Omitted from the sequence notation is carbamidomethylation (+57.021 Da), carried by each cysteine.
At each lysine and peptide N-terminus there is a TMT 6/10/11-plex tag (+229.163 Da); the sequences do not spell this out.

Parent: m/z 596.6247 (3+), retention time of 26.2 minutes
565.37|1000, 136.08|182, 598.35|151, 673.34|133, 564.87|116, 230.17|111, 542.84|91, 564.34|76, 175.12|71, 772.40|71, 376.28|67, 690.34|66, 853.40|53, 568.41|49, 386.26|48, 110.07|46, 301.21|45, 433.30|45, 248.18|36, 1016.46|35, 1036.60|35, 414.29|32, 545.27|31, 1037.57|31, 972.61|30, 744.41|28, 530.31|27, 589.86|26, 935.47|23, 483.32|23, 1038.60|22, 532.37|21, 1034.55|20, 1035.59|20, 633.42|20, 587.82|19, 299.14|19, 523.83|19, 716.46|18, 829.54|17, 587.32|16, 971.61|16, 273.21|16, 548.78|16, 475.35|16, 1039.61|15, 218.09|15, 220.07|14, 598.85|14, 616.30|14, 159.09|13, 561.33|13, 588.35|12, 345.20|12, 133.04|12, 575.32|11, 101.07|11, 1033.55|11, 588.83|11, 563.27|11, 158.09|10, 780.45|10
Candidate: AEDAGVYYCQQVR (prob. 99%)
Elemental formula: C74[13C]4H119N20[15N]O25S | Monoisotopic mass: 1786.8511 Da | Mass error: +0.6 ppm | Intensity explained: 28% | Cleavages seen: 7 of 12 | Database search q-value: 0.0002 | Taxon: Rattus norvegicus | Observed mass: 1786.852 Da | Residues whose order the peaks leave open: E2-D3, A4-G5, C9-V12
Ions assigned:
imm(Y)	136.08
b5	673.34
tag ion	230.17
y1	175.12
b6	772.40
y5	690.34
y6	853.40
b1	301.21
y7	1016.46
b3	545.27
a6	744.41
b7	935.47
a1	273.21
imm(C(cam))	133.04
imm(Q)	101.07
y1-NH3	158.09

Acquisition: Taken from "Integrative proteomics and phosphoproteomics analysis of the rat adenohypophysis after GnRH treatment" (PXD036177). Sample: Rattus norvegicus. Conditions of this sample: material: adenohypophysis; multiplexed conditions: negative control and GnRH (gonadorelin) treated. Enzymatic digestion was performed using trypsin. Fragmentation was carried out by HCD, with Q Exactive HF as the instrument.